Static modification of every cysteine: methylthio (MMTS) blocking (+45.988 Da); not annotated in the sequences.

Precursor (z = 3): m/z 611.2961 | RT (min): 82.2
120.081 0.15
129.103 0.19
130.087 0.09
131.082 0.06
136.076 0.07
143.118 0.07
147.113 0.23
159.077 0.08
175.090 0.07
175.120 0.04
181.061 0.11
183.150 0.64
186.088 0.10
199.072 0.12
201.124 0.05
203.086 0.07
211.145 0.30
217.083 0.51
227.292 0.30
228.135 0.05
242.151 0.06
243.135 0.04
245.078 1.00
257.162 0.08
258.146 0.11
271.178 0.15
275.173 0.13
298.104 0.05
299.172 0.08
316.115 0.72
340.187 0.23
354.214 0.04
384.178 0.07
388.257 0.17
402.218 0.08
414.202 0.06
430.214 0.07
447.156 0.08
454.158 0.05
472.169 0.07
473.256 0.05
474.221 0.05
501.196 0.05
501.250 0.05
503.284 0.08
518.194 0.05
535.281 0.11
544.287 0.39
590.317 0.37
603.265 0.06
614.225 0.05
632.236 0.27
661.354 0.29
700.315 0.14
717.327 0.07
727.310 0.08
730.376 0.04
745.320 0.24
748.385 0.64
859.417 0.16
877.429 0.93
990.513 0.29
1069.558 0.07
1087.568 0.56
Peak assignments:
147.113,y1
275.173,y2
388.257,y3
503.284,y4
590.317,y5
661.354,y6
748.385,y7
877.429,y8
990.513,y9
1087.568,y10
544.287,y10(2+)
245.078,b2
316.115,b3
447.156,b4
518.194,b5
632.236,b7
745.320,b8
129.103,y1-H2O
130.087,y1-NH3
257.162,y2-H2O
258.146,y2-NH3
730.376,y7-H2O
859.417,y8-H2O
430.214,y8-H2O(2+)
1069.558,y10-H2O
535.281,y10-H2O(2+)
298.104,b3-H2O
614.225,b7-H2O
727.310,b8-H2O
217.083,a2
717.327,a8
131.082,int(SA-CO)
159.077,int(SA)
175.090,int(AM-CO)
183.150,int(LP-CO)
186.088,int(AGG)
203.086,int(AM)
211.145,int(LP)
228.135,int(GGL)
242.151,int(LQ)
243.135,int(IE)
299.172,int(AGGL)
340.187,int(PIE)
Likeliest peptide: DEAMAGGLPIESASDLQK
Probability correct: 0.99
Next best: n/a
Chemical formula: C76H126N20O30S; Calculated mass: 1830.8669 Da; Matched intensity: 84%; Backbone bonds with an ion: 15 of 17; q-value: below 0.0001

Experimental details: The sample was taken from Arabidopsis thaliana. Recorded for this sample: strain: Col-0; material: seedlings, 7-day-old; extract: streptavidin pull-down of biotinylated proteins, on-bead trypsin digest. The enzyme used for digestion was trypsin. Fragmentation was carried out by HCD, with Orbitrap Exploris 480 as the instrument.